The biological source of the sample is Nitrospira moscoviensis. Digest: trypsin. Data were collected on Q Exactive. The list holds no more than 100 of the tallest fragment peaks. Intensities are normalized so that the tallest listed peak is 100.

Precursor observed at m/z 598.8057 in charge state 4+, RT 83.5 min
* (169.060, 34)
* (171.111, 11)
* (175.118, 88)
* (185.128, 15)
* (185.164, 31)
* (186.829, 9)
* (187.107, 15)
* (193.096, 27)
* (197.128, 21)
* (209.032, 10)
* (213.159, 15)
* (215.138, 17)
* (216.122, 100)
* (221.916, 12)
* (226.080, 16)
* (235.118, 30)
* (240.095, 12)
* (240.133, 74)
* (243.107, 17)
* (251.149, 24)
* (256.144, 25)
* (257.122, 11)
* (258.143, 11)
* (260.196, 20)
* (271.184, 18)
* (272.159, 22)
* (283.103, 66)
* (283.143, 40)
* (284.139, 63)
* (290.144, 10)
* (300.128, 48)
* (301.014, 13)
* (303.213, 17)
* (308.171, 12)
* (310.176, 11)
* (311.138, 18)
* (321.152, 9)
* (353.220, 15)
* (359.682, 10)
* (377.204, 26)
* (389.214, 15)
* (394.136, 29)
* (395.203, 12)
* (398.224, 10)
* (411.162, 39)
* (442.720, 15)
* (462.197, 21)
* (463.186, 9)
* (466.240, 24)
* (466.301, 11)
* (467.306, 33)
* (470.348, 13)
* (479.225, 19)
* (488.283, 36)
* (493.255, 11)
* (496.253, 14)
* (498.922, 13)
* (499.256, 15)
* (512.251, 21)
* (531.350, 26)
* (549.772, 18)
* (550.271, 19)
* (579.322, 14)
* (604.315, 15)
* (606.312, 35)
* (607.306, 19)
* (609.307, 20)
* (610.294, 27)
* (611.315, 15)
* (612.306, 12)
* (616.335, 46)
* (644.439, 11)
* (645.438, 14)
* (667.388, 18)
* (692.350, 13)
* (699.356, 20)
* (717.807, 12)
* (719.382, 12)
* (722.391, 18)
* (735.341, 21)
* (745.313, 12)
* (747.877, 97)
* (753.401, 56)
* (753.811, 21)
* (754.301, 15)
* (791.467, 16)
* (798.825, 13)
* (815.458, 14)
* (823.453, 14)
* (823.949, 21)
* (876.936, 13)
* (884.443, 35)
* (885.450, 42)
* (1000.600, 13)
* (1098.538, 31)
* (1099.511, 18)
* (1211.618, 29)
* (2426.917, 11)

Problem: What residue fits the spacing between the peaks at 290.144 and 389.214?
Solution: The distance between the peaks is 99.070, which fits the residue mass of valine (V), 99.068.

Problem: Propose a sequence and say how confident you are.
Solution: EGNQLVEKPWLDVMHQVVDR
Confidence: 99%

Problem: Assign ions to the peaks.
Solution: [(175.118, "y(1) +R"), (290.144, "y(2) +D"), (389.214, "y(3) +V"), (488.283, "y(4) +V"), (616.335, "y(5) +Q"), (753.401, "y(6) +H"), (377.204, "y(6)++"), (884.443, "y(7) +M"), (442.720, "y(7)++"), (1098.538, "y(9) +DV"), (549.772, "y(9)++"), (1211.618, "y(10) +L"), (606.312, "y(10)++"), (699.356, "y(11)++ +W"), (747.877, "y(12)++ +P"), (498.922, "y(12)+++"), (169.060, "b(2)-H2O"), (283.103, "b(3)-H2O"), (411.162, "b(4)-H2O"), (300.128, "GNQ internal"), (512.251, "PWLD internal"), (611.315, "PWLDV internal"), (499.256, "y(12)+++ iso1"), (550.271, "y(9)++ iso1")]

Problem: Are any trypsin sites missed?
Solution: No, none.

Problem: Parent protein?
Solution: Putative NADH-quinone oxidoreductase, subunit G (NITMOv2_0163, A0A0K2G6N0), residues 303 to 322.

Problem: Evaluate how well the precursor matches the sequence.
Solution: Using the theoretical m/z of 598.8074, one obtains an error of -2.8 ppm.

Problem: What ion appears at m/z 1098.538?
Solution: mz=1098.538; ion=y(9); description=the last 9 residues (DVMHQVVDR), charge 1+